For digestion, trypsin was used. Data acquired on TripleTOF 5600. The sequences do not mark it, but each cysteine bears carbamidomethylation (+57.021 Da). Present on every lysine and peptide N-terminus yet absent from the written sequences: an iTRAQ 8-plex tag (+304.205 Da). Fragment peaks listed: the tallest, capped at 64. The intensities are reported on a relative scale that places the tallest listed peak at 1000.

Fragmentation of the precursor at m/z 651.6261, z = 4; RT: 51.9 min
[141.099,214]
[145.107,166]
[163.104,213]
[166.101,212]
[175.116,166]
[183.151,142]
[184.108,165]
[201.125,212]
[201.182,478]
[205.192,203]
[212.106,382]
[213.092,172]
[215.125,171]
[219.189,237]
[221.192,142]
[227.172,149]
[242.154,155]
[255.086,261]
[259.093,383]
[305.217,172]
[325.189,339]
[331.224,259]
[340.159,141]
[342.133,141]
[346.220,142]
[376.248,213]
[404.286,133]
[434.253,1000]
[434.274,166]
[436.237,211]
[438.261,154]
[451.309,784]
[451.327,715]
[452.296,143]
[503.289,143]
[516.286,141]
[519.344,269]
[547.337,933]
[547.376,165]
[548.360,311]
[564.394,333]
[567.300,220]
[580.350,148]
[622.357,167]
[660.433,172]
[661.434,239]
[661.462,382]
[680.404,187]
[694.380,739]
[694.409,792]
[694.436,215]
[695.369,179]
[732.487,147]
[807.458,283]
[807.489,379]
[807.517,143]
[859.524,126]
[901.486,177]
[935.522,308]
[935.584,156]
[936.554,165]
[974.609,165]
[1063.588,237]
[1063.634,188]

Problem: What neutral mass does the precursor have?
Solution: Taking the proton mass 1.00728 off the m/z and then multiplying by 4 gives 2602.475 Da.

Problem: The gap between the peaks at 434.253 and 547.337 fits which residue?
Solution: Delta = 113.084; match: leucine or isoleucine (L/I) (residue mass 113.084).

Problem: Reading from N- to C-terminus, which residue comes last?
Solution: K (lysine).

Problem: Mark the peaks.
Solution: 451.327 y1 +K; 564.394 y2 +I; 661.462 y3 +P; 732.487 y4 +A; 974.609 y6 +LE; 434.253 b1 +E; 547.337 b2 +I; 694.409 b3 +F; 807.489 b4 +L; 1063.588 b6 +QQ; 547.376 y2-NH3; 519.344 a2; 325.189 int. PNL; 340.159 int. QPN

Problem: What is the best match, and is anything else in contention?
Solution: EIFLQQPNLLELEAPIK (prob. 99%)

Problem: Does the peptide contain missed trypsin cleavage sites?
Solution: No missed sites.

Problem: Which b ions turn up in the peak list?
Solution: b1, b2, b3, b4 and b6.

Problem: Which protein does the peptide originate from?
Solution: Serine/threonine-protein phosphatase (DS421_19g654240, A0A6B9V7B2), residues 40 to 56; the same sequence is also encoded elsewhere (other genes: 2).

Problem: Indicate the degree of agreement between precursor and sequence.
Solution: Theoretical m/z 651.6372; mass error -17.0 ppm.